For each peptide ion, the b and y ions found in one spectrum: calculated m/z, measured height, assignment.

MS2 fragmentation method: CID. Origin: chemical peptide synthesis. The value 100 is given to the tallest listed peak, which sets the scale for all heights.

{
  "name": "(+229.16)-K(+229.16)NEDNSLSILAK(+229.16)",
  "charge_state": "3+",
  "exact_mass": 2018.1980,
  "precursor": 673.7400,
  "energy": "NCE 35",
  "mass_to_charge": [280.702,294.218,337.244,351.239,376.276,415.760,437.302,447.313,473.274,530.295,560.397,573.811,587.428,595.353,630.353,659.874,701.471,716.896,730.411,760.513,786.953,822.472,830.514,873.597,945.541,960.629,1059.583,1074.672,1146.615,1189.699,1259.700,1346.732],
  "int": [1.0,3.0,2.0,3.0,70.0,14.0,3.0,85.0,99.0,23.0,100.0,54.0,7.0,2.0,87.0,26.0,3.0,13.0,80.0,61.0,61.0,41.0,6.0,14.0,4.0,7.0,1.0,23.0,1.0,12.0,2.0,3.0],
  "label": ["y3(2+)","b1(2+)","y4(2+)","b2(2+)","y1","b3(2+)","y6(2+)","y2","b4(2+)","b5(2+)","y3","b6(2+)","b1","y9(2+)","b7(2+)","y10(2+)","b2","y11(2+)","b9(2+)","y5","b10(2+)","b11(2+)","b3","y6","b4","y7","b5","y8","b6","y9","b7","b8"]
}

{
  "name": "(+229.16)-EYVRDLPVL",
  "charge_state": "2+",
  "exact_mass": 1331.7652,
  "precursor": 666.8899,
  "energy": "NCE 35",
  "mass_to_charge": [328.223,359.213,389.226,441.307,446.740,487.787,503.282,522.276,551.808,601.343,621.345,712.435,777.446,811.504,892.473,974.567,1005.557],
  "int": [7.0,9.0,11.0,9.0,100.0,4.0,16.0,6.0,23.0,56.0,8.0,1.0,2.0,6.0,20.0,11.0,4.0],
  "label": ["y3","b1","b4(2+)","y4","b5(2+)","y8(2+)","b6(2+)","b2","b7(2+)","b8(2+)","b3","y6","b4","y7","b5","y8","b6"]
}

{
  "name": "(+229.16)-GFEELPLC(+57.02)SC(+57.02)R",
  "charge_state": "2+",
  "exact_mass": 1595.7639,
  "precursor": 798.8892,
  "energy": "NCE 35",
  "mass_to_charge": [287.192,335.150,422.182,434.260,453.220,517.742,563.303,582.212,655.797,692.345,695.296,792.349,805.429,902.482,905.433,1015.566,1034.476,1163.518,1175.597,1262.629,1310.587,1422.660],
  "int": [6.0,1.0,7.0,9.0,1.0,1.0,31.0,8.0,4.0,100.0,5.0,63.0,29.0,4.0,37.0,23.0,29.0,17.0,13.0,5.0,7.0,13.0],
  "label": ["b1","y2","y3","b2","y7(2+)","y8(2+)","b3","y4","y10(2+)","b4","y5","y6","b5","b6","y7","b7","y8","y9","b8","b9","y10","b10"]
}

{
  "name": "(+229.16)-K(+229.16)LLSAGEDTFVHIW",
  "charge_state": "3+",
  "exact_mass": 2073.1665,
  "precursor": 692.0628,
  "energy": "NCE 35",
  "mass_to_charge": [318.181,407.302,455.240,486.336,579.368,587.780,636.882,760.940,802.425,810.474,879.004],
  "int": [2.8,1.4,2.8,1.4,2.8,2.8,22.2,41.7,2.8,100.0,13.9],
  "label": ["y2","b3(2+)","y3","b5(2+)","b7(2+)","y10(2+)","b8(2+)","b10(2+)","y6","b11(2+)","b12(2+)"]
}

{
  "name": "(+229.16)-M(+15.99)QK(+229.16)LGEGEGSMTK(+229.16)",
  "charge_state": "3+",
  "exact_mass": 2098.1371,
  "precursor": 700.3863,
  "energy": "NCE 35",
  "mass_to_charge": [376.276,377.206,431.765,441.234,477.323,488.307,505.264,516.817,581.339,608.364,609.849,619.318,674.371,695.396,746.398,752.417,797.947,811.918,861.977,862.522,881.460,938.481,1067.524,1124.546,1237.630],
  "int": [62.5,8.3,8.3,12.5,35.4,14.6,6.2,8.3,83.3,31.2,16.7,4.2,100.0,2.1,22.9,83.3,14.6,20.8,20.8,31.2,14.6,97.9,8.3,16.7,4.2],
  "label": ["y1","b1","b3(2+)","y6(2+)","y2","b4(2+)","b2","b5(2+)","b6(2+)","y3","b7(2+)","y10(2+)","b8(2+)","y4","b10(2+)","y5","y11(2+)","b11(2+)","y12(2+)","b3","y6","y7","y8","y9","y10"]
}

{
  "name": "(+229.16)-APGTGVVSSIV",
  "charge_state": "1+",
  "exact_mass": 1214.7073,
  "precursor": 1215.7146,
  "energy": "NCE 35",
  "mass_to_charge": [455.282,556.329,613.351,712.419,811.488,898.520,915.515,985.552,1098.636],
  "int": [2.0,6.0,10.0,30.0,37.0,23.0,100.0,36.0,56.0],
  "label": ["b3","b4","b5","b6","b7","b8","y10","b9","b10"]
}

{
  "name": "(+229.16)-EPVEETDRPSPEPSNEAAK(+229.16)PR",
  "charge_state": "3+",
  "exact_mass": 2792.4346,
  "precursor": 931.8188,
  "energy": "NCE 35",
  "mass_to_charge": [272.172,359.213,386.256,456.266,555.334,593.301,599.841,629.430,684.377,685.344,700.467,712.888,733.870,756.404,771.504,798.391,804.931,813.419,846.918,882.981,890.434,900.546,914.467,947.455,991.019,1011.976,1014.589,1029.494,1047.495,1055.540,1083.013,1120.061,1169.595,1185.595,1198.674,1218.122,1261.642,1282.648,1310.169,1424.770,1595.775,1608.854],
  "int": [1.0,22.0,2.0,2.0,4.0,11.0,11.0,2.0,10.0,5.0,2.0,3.0,2.0,1.0,12.0,23.0,4.0,14.0,1.0,48.0,2.0,9.0,8.0,3.0,17.0,6.0,2.0,32.0,5.0,14.0,3.0,4.0,4.0,1.0,25.0,100.0,4.0,6.0,9.0,4.0,2.0,8.0],
  "label": ["y2","b1","y5(2+)","b2","b3","b8(2+)","y9(2+)","y3","b4","b10(2+)","y4","y11(2+)","b11(2+)","y12(2+)","y5","b12(2+)","y13(2+)","b5","b13(2+)","y14(2+)","b14(2+)","y6","b6","b15(2+)","y16(2+)","b16(2+)","y7","b7","b17(2+)","y17(2+)","b18(2+)","y18(2+)","y19(2+)","b8","y9","y20(2+)","b19(2+)","b9","b20(2+)","y11","b12","y13"]
}

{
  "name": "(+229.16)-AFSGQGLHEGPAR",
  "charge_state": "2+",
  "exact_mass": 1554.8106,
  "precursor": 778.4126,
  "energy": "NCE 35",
  "mass_to_charge": [301.207,343.209,390.212,400.230,418.722,448.276,511.262,514.280,529.273,535.308,554.778,578.801,592.329,607.312,628.313,655.838,666.332,691.357,720.388,836.437,890.493,964.496,1021.517,1027.552,1108.549,1156.595,1213.616,1255.618,1310.669,1381.706],
  "int": [26.0,7.0,1.0,100.0,2.0,27.0,5.0,13.0,17.0,25.0,4.0,24.0,10.0,19.0,7.0,9.0,27.0,26.0,36.0,30.0,48.0,10.0,37.0,49.0,49.0,91.0,11.0,48.0,2.0,23.0],
  "label": ["b1","y3","y7(2+)","y4","y8(2+)","b2","y10(2+)","b8(2+)","y5","b3","y11(2+)","b9(2+)","b4","b10(2+)","y12(2+)","b11(2+)","y6","b12(2+)","b5","y8","b7","y9","y10","b8","y11","b9","b10","y12","b11","b12"]
}

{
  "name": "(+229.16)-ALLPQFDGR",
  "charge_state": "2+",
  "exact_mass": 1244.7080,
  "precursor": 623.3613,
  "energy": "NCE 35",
  "mass_to_charge": [232.140,301.207,347.167,414.291,416.719,494.236,527.375,719.347,752.487,832.431,899.555,945.515,1014.582,1071.604],
  "int": [74.0,22.0,2.0,52.0,1.0,2.0,100.0,63.0,16.0,20.0,6.0,22.0,97.0,6.0],
  "label": ["y2","b1","y3","b2","y7(2+)","y4","b3","y6","b5","y7","b6","y8","b7","b8"]
}

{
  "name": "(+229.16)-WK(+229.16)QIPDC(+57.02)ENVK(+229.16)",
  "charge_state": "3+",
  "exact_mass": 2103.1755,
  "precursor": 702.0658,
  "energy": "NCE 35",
  "mass_to_charge": [376.276,387.257,416.250,439.734,451.287,475.344,507.829,545.774,556.355,589.387,602.316,613.869,693.884,718.430,758.405,773.507,815.427,844.974,864.961,878.460,901.566,993.487,1014.650,1090.540,1203.624,1226.730],
  "int": [15.0,7.0,3.0,1.0,54.0,6.0,66.0,15.0,1.0,12.0,2.0,100.0,3.0,5.0,13.0,2.0,7.0,8.0,7.0,34.0,5.0,3.0,14.0,48.0,1.0,2.0],
  "label": ["y1","b2(2+)","b1","y5(2+)","b3(2+)","y2","b4(2+)","y7(2+)","b5(2+)","y3","y8(2+)","b6(2+)","b7(2+)","y4","b8(2+)","b2","b9(2+)","y10(2+)","b10(2+)","y5","b3","y6","b4","y7","y8","b6"]
}

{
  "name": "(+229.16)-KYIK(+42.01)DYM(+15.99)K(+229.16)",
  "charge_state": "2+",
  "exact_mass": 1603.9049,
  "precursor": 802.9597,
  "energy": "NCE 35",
  "mass_to_charge": [376.276,401.204,402.763,460.276,486.257,521.328,523.311,542.799,615.326,624.331,634.413,686.374,919.545,971.507,1082.608,1084.591,1229.644,1247.654],
  "int": [41.0,3.0,4.0,3.0,2.0,8.0,4.0,1.0,5.0,4.0,13.0,51.0,100.0,8.0,8.0,7.0,8.0,6.0],
  "label": ["y1","y4(2+)","b4(2+)","b5(2+)","y5(2+)","b2","y2","y6(2+)","b7(2+)","y7(2+)","b3","y3","b5","y5","b6","y6","b7","y7"]
}

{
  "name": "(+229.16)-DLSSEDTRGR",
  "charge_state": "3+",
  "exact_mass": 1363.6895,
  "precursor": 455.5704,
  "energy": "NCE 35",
  "mass_to_charge": [175.119,194.624,232.140,245.148,302.662,345.197,458.281,489.289,510.757,545.313,567.285,595.796,604.316,632.345,761.388,876.415],
  "int": [2.0,1.0,6.0,100.0,8.0,6.0,2.0,1.0,7.0,5.0,1.0,3.0,6.0,3.0,4.0,34.0],
  "label": ["y1","y3(2+)","y2","y4(2+)","y5(2+)","b1","b2","y4","y9(2+)","b3","b8(2+)","b9(2+)","y5","b4","b5","b6"]
}

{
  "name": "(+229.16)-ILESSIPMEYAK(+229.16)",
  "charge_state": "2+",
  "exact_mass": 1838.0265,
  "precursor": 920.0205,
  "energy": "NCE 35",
  "mass_to_charge": [343.254,376.276,447.313,456.338,584.318,585.381,610.376,627.834,672.413,739.419,748.897,759.445,870.459,872.529,967.512,969.582,1080.596,1100.622,1167.628,1229.665,1254.660,1383.703,1392.728,1463.765,1496.787],
  "int": [20.0,37.0,5.0,10.0,2.0,18.0,13.0,2.0,9.0,4.0,2.0,41.0,4.0,38.0,100.0,2.0,17.0,2.0,10.0,8.0,18.0,9.0,3.0,23.0,13.0],
  "label": ["b1","y1","y2","b2","y8(2+)","b3","y3","y9(2+)","b4","y4","y11(2+)","b5","y5","b6","y6","b7","y7","b8","y8","b9","y9","y10","b10","b11","y11"]
}